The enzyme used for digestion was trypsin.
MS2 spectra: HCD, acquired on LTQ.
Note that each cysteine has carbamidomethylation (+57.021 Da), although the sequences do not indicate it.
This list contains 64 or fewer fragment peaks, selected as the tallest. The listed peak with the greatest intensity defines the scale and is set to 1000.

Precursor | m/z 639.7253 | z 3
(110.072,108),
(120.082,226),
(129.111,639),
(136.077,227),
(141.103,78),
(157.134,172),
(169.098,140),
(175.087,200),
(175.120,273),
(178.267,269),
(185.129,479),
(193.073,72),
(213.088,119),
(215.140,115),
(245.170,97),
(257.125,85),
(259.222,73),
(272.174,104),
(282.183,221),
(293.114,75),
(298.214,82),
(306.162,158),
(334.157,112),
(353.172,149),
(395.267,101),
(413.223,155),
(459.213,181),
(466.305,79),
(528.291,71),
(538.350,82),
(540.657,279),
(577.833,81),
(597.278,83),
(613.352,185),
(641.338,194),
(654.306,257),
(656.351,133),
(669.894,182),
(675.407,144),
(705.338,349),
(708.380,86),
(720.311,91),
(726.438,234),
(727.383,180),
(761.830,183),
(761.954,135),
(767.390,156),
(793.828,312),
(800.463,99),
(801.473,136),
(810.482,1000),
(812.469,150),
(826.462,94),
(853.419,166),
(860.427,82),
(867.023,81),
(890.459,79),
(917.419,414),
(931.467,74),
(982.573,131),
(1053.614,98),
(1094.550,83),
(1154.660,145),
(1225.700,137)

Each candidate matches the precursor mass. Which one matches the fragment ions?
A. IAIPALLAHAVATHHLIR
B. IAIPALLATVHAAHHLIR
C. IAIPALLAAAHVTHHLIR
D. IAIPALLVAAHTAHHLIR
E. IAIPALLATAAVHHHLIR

E, sequence IAIPALLATAAVHHHLIR.

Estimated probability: 0.99
Interpreted peaks: 810.48 = y15++; 185.13 = b2+; 540.66 = y15+++; 175.12 = y1+; 726.44 = y13++; 282.18 = internal AIP; 613.35 = y11++; 669.89 = y12++; 157.13 = a2+; 812.47 = y6+; 1154.66 = y10+; 675.41 = y5+; 1225.70 = y11+; 801.47 = y15-H2O++; 761.95 = y14++; 982.57 = y8+; 110.07 = H immonium; 395.27 = b4+; 1053.61 = y9+; 538.35 = y4+; 298.21 = b3+; 577.83 = y10++; 867.02 = y16++; 466.31 = b5+